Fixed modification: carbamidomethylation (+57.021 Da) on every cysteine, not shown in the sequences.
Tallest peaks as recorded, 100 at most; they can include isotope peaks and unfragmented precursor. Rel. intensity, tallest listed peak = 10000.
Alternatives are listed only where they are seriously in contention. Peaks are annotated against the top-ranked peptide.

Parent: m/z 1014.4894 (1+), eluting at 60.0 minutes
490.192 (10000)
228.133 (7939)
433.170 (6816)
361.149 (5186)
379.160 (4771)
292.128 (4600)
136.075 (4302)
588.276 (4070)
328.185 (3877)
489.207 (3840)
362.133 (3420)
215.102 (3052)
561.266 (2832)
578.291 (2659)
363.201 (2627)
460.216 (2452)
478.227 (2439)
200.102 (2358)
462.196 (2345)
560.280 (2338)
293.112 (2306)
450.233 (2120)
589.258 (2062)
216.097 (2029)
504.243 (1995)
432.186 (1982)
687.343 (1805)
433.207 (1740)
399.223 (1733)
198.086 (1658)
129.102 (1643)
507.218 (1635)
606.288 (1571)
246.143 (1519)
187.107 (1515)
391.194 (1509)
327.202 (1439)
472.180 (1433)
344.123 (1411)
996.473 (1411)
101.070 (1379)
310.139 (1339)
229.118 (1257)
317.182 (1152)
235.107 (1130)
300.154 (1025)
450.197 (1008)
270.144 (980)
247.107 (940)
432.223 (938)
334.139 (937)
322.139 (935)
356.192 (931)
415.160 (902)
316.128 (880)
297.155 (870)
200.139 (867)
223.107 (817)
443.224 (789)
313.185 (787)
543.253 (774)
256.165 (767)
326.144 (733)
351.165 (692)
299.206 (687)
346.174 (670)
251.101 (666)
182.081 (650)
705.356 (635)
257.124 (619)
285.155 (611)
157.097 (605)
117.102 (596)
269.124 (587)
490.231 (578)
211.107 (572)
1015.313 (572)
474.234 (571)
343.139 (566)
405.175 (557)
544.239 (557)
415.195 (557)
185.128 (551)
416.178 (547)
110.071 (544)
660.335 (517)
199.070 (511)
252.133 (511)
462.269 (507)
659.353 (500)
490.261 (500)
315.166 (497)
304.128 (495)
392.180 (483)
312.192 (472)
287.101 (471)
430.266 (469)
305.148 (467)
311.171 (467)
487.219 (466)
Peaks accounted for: y1 182.081; y2 310.139; b2 216.097; b3 379.160; b4 450.197; b5 507.218; b6 606.288; b7 705.356; y2-18 292.128; y3-18 391.194; y4-18 490.261; b4-18 432.186; b4-17 433.170; b5-18 489.207; b5-17 490.192; b6-18 588.276; b6-17 589.258; b7-18 687.343; a1 101.070; a3 351.165; a6 578.291; precursor-18 996.473; internal AGV 228.133; internal GVV 256.165; internal SYA-18 304.128; internal SYA 322.139; internal VVQ 327.202; immonium Y 136.075
Suggested sequence: QSYAGVVQY
How sure: near certain, 99%
Modifications: none; Theoretical neutral mass: 1013.4818 Da; Precursor mass error: +0.3 ppm; Share of listed intensity explained: 46%; Protein match: Collagen alpha-1(VI) chain (COL6A1, P12109); Neutral mass: 1013.482 Da; Order not fixed by the main ion series: Q1-S2

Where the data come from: Conditions of this sample: organism: Homo sapiens infected with Mycobacterium bovis BCG; strain: THP-1; material: macrophage-like cells (PMA-differentiated); treatment: infection with BCG-GFP; extract: HLA class I-bound peptides (W6/32 immunoprecipitation); fraction: pooled odd HPLC fractions. Digestion protocol: none (no protease). Measurements were performed with Orbitrap Fusion Lumos as the instrument.